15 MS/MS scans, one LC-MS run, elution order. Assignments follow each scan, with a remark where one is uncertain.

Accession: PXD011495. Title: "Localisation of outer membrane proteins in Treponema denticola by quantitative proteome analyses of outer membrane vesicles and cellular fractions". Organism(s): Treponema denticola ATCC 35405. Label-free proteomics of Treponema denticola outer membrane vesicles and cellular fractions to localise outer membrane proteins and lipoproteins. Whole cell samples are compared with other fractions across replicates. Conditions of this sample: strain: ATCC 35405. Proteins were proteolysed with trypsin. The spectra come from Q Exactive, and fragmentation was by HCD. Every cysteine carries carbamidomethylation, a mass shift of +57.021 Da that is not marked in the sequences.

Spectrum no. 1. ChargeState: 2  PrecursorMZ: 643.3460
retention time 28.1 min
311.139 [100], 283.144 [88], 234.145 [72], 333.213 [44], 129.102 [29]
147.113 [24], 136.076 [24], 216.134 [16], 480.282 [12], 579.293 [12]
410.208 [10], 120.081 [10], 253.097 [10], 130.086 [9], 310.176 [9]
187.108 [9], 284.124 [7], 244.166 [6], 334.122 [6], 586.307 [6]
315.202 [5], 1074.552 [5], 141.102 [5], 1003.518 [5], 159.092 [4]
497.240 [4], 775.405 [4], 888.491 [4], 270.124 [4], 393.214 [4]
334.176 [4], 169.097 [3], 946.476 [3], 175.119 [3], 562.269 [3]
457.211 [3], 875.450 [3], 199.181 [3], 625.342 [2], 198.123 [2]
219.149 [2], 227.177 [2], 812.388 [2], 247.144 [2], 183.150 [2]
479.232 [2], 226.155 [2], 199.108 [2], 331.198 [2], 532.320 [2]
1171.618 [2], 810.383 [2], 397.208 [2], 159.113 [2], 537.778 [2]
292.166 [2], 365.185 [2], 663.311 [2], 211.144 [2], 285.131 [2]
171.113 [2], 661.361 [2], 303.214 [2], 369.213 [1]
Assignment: IPADLNETQRK at M+1 - 90%
Explained peaks: y1-18 (129.102), y1-17 (130.086), y1 (147.113), a2 (183.150), b2 (211.144), y2 (303.214), a4 (369.213), b4 (397.208), y4 (532.320), y9^2 (537.778), y10^2 (586.307), y5 (661.361), y6 (775.405), y7 (888.491), y8 (1003.518), y9 (1074.552)

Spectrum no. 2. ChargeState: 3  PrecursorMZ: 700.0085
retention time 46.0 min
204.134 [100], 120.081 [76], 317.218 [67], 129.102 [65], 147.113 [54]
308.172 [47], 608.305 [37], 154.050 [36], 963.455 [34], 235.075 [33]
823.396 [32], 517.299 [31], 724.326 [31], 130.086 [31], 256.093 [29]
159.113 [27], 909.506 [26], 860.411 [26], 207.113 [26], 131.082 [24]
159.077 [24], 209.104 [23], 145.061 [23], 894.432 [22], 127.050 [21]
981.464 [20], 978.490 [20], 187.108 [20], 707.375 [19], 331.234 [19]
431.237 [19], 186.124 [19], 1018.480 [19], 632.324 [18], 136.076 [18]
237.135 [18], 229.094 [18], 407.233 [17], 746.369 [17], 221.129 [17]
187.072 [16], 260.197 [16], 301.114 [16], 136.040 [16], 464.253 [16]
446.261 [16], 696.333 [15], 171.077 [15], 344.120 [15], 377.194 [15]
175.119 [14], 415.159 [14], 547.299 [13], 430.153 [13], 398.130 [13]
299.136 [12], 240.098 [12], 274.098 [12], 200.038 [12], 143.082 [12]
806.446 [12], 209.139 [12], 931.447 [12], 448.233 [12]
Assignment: GSEE(+14.02)VAHVASVSANNDAEIGK - 80%
Explained peaks: b2-18 (127.050), y1-18 (129.102), y1-17 (130.086), AS-28 internal (131.082), b2 (145.061), y1 (147.113), AS internal (159.077), y3^2 (159.113), y2-18 (186.124), DA internal (187.072), y2-17 (187.108), y2 (204.134), AH internal (209.104), HV-28 internal (209.139), NN internal (229.094), HV internal (237.135), b3-18 (256.093), NDA internal (301.114), VAH internal (308.172), y3 (317.218), NND internal (344.120), ANND internal (415.159), y4 (446.261), y5 (517.299), y6 (632.324), a7 (696.333), b7 (724.326), y7 (746.369), b8 (823.396), y8 (860.411), b9 (894.432), y9 (931.447), b10-18 (963.455), b10 (981.464), y10 (1018.480)

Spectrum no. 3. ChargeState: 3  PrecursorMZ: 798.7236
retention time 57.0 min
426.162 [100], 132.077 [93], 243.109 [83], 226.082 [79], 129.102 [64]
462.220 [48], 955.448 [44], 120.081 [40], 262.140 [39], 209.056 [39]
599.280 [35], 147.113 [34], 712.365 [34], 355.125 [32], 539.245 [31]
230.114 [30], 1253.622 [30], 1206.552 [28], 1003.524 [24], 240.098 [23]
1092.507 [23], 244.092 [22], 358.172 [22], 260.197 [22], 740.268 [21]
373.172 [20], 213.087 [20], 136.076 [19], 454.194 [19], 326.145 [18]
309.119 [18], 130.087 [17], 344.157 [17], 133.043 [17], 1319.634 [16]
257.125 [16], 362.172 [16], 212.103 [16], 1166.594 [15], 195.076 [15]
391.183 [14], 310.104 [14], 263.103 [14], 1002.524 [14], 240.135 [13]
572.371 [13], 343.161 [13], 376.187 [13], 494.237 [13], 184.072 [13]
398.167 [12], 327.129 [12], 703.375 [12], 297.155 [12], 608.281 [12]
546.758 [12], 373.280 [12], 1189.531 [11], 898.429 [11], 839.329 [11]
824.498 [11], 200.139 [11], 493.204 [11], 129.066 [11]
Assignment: NQTQQVDFLINHGADIHAEDK at M+1 - 99%
Explained peaks: immonium F (120.081), y1-18 (129.102), y1-17 (130.087), y1 (147.113), b2-17 (226.082), b2 (243.109), GAD internal (244.092), y2 (262.140), b3-18 (326.145), b3-17 (327.129), QVD internal (343.161), b3 (344.157), QTQ internal (358.172), VDF internal (362.172), y3-18 (373.172), DFL internal (376.187), y3 (391.183), y4 (462.220), y10^2 (546.758), y5 (599.280), y6 (712.365), y8 (898.429), y9 (955.448), y10 (1092.507), y11-17 (1189.531), y11 (1206.552), y12 (1319.634)

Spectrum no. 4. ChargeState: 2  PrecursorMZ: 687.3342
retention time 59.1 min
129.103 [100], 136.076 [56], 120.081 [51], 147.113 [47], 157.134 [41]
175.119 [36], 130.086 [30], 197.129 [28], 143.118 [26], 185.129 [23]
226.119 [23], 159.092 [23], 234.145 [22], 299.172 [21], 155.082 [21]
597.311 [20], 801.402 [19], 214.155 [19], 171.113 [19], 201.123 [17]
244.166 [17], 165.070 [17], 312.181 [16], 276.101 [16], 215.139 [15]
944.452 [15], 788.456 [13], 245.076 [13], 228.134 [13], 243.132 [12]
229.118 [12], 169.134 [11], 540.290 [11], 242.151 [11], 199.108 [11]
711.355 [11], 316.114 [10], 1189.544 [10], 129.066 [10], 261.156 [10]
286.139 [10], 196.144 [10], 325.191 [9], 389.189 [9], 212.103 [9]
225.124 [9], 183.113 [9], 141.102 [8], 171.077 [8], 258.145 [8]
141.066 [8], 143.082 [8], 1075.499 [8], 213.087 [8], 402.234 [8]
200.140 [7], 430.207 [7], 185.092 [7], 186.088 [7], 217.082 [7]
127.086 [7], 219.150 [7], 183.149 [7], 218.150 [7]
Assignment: AINME(+14.02)NFVEHR - 90%
Explained peaks: immonium F (120.081), a2 (157.134), y1 (175.119), b2 (185.129), b3 (299.172), y2 (312.181), b4 (430.207), y4 (540.290), y6 (801.402), y7 (944.452), y8 (1075.499), y9 (1189.544)

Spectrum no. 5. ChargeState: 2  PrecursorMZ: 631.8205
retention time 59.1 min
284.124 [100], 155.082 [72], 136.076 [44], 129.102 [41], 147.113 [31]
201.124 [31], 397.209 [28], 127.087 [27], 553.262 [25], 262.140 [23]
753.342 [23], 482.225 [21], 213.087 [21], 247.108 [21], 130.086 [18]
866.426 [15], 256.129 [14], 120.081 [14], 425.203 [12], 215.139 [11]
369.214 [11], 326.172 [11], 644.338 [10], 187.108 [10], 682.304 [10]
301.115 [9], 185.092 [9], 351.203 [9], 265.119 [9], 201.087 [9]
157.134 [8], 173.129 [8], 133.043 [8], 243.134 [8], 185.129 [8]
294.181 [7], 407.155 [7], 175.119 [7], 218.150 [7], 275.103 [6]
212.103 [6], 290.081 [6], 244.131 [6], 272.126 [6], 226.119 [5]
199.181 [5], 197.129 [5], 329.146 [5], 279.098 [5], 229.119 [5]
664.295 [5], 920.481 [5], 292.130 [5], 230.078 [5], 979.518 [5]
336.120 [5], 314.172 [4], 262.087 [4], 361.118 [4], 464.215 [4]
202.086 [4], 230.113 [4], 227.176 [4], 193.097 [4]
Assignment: (+26.02)-AGELLAEAGYDK - 90%
Explained peaks: a2 (127.087), y1-18 (129.102), y1-17 (130.086), immonium Y (136.076), y1 (147.113), b2 (155.082), LA-28 internal (157.134), LA internal (185.129), LL-28 internal (199.181), AE internal (201.087), EL-28 internal (215.139), LL internal (227.176), EL internal (243.134), y2-18 (244.131), a3 (256.129), y2 (262.140), AEA internal (272.126), YD internal (279.098), b3 (284.124), AGY internal (292.130), LAE internal (314.172), AEAG internal (329.146), GYD internal (336.120), a4 (369.214), b4 (397.209), AGYD internal (407.155), y3 (425.203), y4-18 (464.215), y4 (482.225), y5 (553.262), y6-18 (664.295), y6 (682.304), y7 (753.342), y8 (866.426), y9 (979.518)

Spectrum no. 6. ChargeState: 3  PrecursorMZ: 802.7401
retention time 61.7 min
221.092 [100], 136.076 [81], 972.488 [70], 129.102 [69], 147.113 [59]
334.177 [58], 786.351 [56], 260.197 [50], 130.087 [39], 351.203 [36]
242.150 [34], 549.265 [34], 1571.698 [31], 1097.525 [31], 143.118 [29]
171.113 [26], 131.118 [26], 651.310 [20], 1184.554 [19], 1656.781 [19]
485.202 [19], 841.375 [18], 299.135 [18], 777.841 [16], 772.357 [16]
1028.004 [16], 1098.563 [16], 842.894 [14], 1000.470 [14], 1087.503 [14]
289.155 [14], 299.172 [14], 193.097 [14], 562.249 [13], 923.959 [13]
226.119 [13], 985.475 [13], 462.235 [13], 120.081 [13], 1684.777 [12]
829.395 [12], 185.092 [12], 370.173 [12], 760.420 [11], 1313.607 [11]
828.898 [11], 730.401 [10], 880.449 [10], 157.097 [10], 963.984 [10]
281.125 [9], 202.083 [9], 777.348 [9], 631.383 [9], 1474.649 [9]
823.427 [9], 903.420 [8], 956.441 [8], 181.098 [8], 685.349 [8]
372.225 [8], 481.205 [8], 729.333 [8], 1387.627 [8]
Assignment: YGLQPSNADESVRIDESGNIIK at M+1 - 99%
Explained peaks: y1-18 (129.102), y1-17 (130.087), immonium Y (136.076), GL-28 internal (143.118), y1 (147.113), PS-28 internal (157.097), GL internal (171.113), PS internal (185.092), a2 (193.097), SN internal (202.083), b2 (221.092), QP internal (226.119), LQ internal (242.150), y2 (260.197), PSN-18 internal (281.125), PSN internal (299.135), GLQ internal (299.172), b3 (334.177), PSNA internal (370.173), b4 (462.235), PSNAD internal (485.202), y6 (631.383), y7 (760.420), y15^2 (823.427), y16^2 (880.449), y17^2 (923.959), y18-17^2 (963.984), y18^2 (972.488), y19-17^2 (1028.004)

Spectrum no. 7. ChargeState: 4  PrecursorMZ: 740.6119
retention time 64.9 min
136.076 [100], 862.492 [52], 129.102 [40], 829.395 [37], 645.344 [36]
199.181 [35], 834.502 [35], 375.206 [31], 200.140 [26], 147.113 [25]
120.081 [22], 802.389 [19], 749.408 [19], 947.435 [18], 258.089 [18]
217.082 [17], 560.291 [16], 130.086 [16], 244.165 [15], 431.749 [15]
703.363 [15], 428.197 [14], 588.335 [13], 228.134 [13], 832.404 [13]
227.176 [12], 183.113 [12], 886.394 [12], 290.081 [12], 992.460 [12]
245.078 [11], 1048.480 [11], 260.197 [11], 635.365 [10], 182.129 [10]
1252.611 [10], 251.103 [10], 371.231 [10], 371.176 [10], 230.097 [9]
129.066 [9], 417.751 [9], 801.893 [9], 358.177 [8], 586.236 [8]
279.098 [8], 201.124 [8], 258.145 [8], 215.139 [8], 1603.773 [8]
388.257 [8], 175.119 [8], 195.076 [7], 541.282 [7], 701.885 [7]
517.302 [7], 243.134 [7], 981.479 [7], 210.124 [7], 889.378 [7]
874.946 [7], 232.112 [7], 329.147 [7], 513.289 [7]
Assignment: VLREHNIPCLGIETDYTDEDAEQLK at M+1 - 99%
Explained peaks: y1-18 (129.102), y1-17 (130.086), immonium Y (136.076), y1 (147.113), NI-28 internal (200.140), IE-28 internal (215.139), TD internal (217.082), NI internal (228.134), PC-28 internal (230.097), IE internal (243.134), DE internal (245.078), DY-28 internal (251.103), PC internal (258.089), y2 (260.197), DY internal (279.098), AEQ internal (329.147), IPC internal (371.176), y3-17 (371.231), b6^2 (375.206), y3 (388.257), PCLG internal (428.197), b7^2 (431.749), y4 (517.302), PCLGI internal (541.282), b9^2 (560.291), y5 (588.335), b5 (635.365), b11^2 (645.344), b12^2 (701.885), y6 (703.363), b6 (749.408), y7 (832.404), b7 (862.492), y8 (947.435), y9 (1048.480)

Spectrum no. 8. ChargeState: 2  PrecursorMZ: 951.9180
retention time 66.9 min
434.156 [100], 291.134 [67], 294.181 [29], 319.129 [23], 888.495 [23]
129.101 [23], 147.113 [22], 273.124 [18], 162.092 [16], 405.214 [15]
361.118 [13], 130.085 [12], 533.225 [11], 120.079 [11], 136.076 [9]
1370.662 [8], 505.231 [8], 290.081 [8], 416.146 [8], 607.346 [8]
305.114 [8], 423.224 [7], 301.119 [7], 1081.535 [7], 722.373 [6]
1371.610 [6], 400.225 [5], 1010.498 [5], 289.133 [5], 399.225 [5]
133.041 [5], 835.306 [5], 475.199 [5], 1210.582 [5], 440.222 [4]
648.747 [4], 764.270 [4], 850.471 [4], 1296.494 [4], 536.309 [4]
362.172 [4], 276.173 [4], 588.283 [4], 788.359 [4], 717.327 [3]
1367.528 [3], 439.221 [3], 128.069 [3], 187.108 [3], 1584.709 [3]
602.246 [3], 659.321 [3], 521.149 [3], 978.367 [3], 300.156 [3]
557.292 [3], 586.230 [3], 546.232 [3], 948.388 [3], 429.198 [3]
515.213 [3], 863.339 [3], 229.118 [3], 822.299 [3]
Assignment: (+26.02)-EYDVCEACKDAIEFK - 85%
Explained peaks: immonium F (120.079), a1 (128.069), y1-17 (130.085), immonium Y (136.076), y1 (147.113), y2-18 (276.173), CK internal (289.133), CE internal (290.081), a2 (291.134), y2 (294.181), DAI internal (300.156), b2-18 (301.119), b2 (319.129), CEA internal (361.118), y3-18 (405.214), b3-18 (416.146), y3 (423.224), DAIE internal (429.198), b3 (434.156), ACKD internal (475.199), a4 (505.231), b4-18 (515.213), CEAC internal (521.149), b4 (533.225), y4 (536.309), y5 (607.346), b10^2 (648.747), y6 (722.373), b6 (822.299), y7 (850.471), y8 (1010.498), y9 (1081.535), y10 (1210.582), b10 (1296.494), b11 (1367.528), y13 (1584.709)

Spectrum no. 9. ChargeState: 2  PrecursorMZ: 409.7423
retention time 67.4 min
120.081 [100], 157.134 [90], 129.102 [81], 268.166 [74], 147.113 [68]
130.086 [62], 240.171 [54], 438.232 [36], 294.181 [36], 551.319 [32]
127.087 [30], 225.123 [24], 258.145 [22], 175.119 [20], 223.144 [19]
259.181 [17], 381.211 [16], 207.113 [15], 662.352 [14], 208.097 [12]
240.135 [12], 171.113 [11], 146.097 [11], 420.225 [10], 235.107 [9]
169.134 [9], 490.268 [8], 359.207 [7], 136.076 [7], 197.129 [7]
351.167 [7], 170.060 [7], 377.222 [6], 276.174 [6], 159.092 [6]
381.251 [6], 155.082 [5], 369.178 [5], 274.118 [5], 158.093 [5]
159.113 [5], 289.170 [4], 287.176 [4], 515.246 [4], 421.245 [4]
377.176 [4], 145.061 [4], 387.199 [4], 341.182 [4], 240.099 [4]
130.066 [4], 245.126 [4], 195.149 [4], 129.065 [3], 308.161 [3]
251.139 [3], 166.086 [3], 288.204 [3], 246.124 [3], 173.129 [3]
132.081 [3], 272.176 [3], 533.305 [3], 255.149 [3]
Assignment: (+26.02)-IQLGSFK - 90%
Explained peaks: immonium F (120.081), y1-18 (129.102), y1-17 (130.086), GS internal (145.061), y1 (147.113), LG internal (171.113), SF-28 internal (207.113), SF internal (235.107), LGS-18 internal (240.135), a2 (240.171), b2-17 (251.139), LGS internal (258.145), b2 (268.166), y2 (294.181), y3 (381.211), b3 (381.251), y4-18 (420.225), b4-17 (421.245), y4 (438.232), y5-18 (533.305), y5 (551.319), y6-17 (662.352)

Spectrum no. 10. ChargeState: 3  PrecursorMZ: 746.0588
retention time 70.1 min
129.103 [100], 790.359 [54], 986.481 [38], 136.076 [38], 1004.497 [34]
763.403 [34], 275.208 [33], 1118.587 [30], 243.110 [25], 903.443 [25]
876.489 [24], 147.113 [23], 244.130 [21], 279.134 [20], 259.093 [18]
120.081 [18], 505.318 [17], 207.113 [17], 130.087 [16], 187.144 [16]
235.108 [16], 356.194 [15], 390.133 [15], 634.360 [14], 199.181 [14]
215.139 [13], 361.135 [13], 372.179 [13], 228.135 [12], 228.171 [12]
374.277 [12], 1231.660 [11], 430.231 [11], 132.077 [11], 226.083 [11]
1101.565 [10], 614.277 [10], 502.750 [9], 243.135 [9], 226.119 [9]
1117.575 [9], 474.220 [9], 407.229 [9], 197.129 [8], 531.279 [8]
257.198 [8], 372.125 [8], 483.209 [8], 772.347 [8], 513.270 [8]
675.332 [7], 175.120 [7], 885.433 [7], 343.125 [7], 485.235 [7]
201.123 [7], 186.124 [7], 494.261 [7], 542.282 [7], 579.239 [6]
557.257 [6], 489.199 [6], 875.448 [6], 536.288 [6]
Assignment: KDSVTGSDLTINQIEEMVKK at M+1 - 99%
Explained peaks: y1-18 (129.103), y1-17 (130.087), y1 (147.113), LT-28 internal (187.144), LT-18 internal (197.129), VT internal (201.123), LT internal (215.139), b2-18 (226.119), IN internal (228.135), VK internal (228.171), NQ internal (243.110), IE internal (243.135), b2 (244.130), y2-18 (257.198), EE internal (259.093), y2 (275.208), INQ internal (356.194), TGSD internal (361.135), EEM-18 internal (372.125), IEE internal (372.179), y3 (374.277), EEM internal (390.133), b4 (430.231), NQIE internal (485.235), EEMV internal (489.199), y8-17^2 (494.261), b10^2 (502.750), y4 (505.318), b5-18 (513.270), b5 (531.279), y5 (634.360), b7 (675.332), y6 (763.403), b8-18 (772.347), b8 (790.359), a9 (875.448), y7 (876.489), b9-18 (885.433), b9 (903.443), b10-18 (986.481), b10 (1004.497), y9-17 (1101.565), b11 (1117.575), y9 (1118.587)

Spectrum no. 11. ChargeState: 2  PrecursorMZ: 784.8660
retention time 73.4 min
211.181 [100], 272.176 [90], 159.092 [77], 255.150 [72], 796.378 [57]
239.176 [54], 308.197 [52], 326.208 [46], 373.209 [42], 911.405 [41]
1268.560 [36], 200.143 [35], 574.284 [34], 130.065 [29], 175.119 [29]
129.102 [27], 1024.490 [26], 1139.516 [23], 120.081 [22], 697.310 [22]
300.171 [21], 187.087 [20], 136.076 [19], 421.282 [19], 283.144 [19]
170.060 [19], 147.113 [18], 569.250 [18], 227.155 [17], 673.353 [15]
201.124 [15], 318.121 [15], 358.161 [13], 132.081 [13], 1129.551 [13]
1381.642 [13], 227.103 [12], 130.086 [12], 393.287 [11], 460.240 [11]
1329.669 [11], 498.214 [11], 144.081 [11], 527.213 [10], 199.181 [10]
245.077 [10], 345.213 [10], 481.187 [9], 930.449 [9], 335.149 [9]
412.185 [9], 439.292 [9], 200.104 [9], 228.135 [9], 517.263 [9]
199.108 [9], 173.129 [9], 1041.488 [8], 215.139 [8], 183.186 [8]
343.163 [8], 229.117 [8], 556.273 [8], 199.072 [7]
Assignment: WLEDIDVQAYCR at M+1 - 99%
Explained peaks: immonium Y (136.076), immonium W (159.092), y1 (175.119), a2 (272.176), b2 (300.171), y2-17 (318.121), y2 (335.149), DVQ internal (343.163), LED internal (358.161), y3-17 (481.187), y3 (498.214), y4 (569.250), y5 (697.310), y6 (796.378), y7 (911.405), y8 (1024.490), y9 (1139.516), y10 (1268.560), y11 (1381.642)

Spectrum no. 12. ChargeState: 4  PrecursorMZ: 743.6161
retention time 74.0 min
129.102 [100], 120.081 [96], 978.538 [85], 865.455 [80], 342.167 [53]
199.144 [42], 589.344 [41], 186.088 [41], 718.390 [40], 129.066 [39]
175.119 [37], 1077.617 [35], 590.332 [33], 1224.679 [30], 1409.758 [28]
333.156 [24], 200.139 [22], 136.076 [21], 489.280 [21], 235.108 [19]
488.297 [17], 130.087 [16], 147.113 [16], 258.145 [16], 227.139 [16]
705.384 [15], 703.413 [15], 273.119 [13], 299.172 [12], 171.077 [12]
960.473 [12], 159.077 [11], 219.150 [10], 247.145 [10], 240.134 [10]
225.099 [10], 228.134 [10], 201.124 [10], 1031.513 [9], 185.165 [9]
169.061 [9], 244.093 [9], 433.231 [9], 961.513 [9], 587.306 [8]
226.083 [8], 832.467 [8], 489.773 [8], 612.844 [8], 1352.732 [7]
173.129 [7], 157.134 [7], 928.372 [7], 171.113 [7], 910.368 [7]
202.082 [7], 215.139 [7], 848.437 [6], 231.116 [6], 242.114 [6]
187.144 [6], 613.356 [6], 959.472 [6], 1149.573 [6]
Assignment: GAENSASHSSFTSANIGQFVLFETGQKR at M+1 - 90%
Explained peaks: immonium F (120.081), b2 (129.066), SA internal (159.077), IG internal (171.113), y1 (175.119), AN internal (186.088), NI-28 internal (200.139), NS internal (202.082), FV-28 internal (219.150), SH internal (225.099), EN-18 internal (226.083), NI internal (228.134), SF internal (235.108), y6^3 (240.134), EN internal (244.093), FV internal (247.145), NSA internal (273.119), ANI internal (299.172), GQF internal (333.156), y7^2 (433.231), y4 (488.297), y8^2 (489.773), y5 (589.344), y10^2 (612.844), y12^2 (705.384), y6 (718.390), y7-17 (848.437), y7 (865.455), b10-18 (910.368), b10 (928.372), y8-17 (961.513), y8 (978.538), y9 (1077.617), y10 (1224.679), y11 (1352.732), y12 (1409.758)

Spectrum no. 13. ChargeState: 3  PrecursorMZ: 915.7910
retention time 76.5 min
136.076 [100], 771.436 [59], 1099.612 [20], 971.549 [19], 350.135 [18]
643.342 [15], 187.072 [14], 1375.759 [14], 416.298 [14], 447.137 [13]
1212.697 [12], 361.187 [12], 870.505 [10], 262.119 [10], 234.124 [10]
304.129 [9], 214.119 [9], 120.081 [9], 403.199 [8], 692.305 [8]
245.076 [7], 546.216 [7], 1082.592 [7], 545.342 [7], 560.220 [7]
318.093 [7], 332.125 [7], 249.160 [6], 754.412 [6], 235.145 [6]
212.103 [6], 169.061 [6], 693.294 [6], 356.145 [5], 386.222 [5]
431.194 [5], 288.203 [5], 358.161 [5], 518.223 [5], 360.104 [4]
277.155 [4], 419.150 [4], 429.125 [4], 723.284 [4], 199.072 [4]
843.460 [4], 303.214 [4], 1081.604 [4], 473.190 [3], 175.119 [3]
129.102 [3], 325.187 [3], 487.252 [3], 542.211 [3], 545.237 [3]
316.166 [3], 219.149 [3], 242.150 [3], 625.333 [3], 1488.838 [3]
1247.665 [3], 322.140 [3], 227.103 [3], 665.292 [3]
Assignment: EGYVNFVSDDEIYIQTVPEEIRK at M+2 - 99%
Explained peaks: immonium F (120.081), y1-18 (129.102), immonium Y (136.076), b2-18 (169.061), b2 (187.072), VN internal (214.119), PE internal (227.103), NF-28 internal (234.124), IQ internal (242.150), DE internal (245.076), IY-28 internal (249.160), NF internal (262.119), IY internal (277.155), y2 (303.214), SDD internal (318.093), a3 (322.140), b3-18 (332.125), b3 (350.135), PEE internal (356.145), DEI internal (358.161), DDE internal (360.104), VNF internal (361.187), y6^2 (386.222), y3 (416.298), b4-18 (431.194), SDDE internal (447.137), DDEI internal (473.190), b5-18 (545.237), y4 (545.342), b5-17 (546.216), PEEIR internal (625.333), b6-18 (692.305), b6-17 (693.294), y6-17 (754.412), y6 (771.436), y7 (870.505), y8 (971.549), y9-18 (1081.604), y9-17 (1082.592), y9 (1099.612), y10 (1212.697), y11 (1375.759), y12 (1488.838)

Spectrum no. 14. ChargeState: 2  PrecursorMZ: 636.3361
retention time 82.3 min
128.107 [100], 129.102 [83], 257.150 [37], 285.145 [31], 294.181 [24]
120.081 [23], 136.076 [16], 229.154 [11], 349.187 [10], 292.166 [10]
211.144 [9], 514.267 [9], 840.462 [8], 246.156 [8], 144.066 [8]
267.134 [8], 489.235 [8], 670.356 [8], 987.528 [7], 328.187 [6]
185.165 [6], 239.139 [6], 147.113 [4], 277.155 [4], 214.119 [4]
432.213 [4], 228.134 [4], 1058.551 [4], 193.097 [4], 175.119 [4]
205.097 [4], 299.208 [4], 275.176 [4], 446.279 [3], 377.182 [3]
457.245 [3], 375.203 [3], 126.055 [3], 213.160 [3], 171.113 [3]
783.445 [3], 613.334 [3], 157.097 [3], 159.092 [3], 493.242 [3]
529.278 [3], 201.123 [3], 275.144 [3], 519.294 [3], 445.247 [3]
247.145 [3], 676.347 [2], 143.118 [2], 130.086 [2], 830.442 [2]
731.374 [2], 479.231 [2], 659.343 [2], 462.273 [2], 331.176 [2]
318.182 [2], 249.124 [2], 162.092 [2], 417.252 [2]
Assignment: (+42.01)-IEFGLGVGYKF - 90%
Explained peaks: immonium F (120.081), a1 (128.107), GV-28 internal (129.102), immonium Y (136.076), GL-28 internal (143.118), GV internal (157.097), GL internal (171.113), FG internal (205.097), GVG internal (214.119), GLG internal (228.134), a2 (257.150), b2-18 (267.134), y2-17 (277.155), b2 (285.145), YK internal (292.166), y2 (294.181), FGL internal (318.182), GYK internal (349.187), FGLG internal (375.203), GVGY internal (377.182), b3 (432.213), y3 (457.245), b4 (489.235), y4 (514.267), y5 (613.334), b6 (659.343), y6 (670.356), y7 (783.445), y8 (840.462), y9 (987.528)

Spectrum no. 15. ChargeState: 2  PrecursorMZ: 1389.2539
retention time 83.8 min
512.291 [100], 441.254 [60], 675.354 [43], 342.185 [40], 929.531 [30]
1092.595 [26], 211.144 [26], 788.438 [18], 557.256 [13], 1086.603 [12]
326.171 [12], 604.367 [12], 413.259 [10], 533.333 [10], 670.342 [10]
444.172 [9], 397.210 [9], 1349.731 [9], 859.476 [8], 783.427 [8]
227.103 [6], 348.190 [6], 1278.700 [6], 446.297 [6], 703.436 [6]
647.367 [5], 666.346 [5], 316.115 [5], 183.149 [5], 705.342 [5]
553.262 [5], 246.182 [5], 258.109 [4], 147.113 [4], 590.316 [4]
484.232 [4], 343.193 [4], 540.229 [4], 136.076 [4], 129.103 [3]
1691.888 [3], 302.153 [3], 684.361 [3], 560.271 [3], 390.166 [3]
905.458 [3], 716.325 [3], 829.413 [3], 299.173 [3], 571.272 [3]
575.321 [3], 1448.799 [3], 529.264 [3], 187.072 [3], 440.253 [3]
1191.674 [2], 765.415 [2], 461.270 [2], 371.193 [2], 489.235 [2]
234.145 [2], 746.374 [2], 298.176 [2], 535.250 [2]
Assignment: (+26.02)-LAMVAYLANLDQVASVYPEVASSIVK - 90%
Explained peaks: y1-18 (129.103), immonium Y (136.076), y1 (147.113), a2 (183.149), b2 (211.144), PE internal (227.103), y2 (246.182), LAN internal (299.173), AMV internal (302.153), PEV internal (326.171), b3 (342.185), AYL internal (348.190), YPE internal (390.166), PEVA internal (397.210), a4 (413.259), b4 (441.254), y4 (446.297), VYPE internal (489.235), b5 (512.291), y5 (533.333), PEVASS internal (571.272), y6 (604.367), b6 (675.354), y7 (703.436), b7 (788.438), b8 (859.476), y9 (929.531), b10 (1086.603), y10 (1092.595), y11 (1191.674), y12 (1278.700), y13 (1349.731), y14 (1448.799), y16 (1691.888)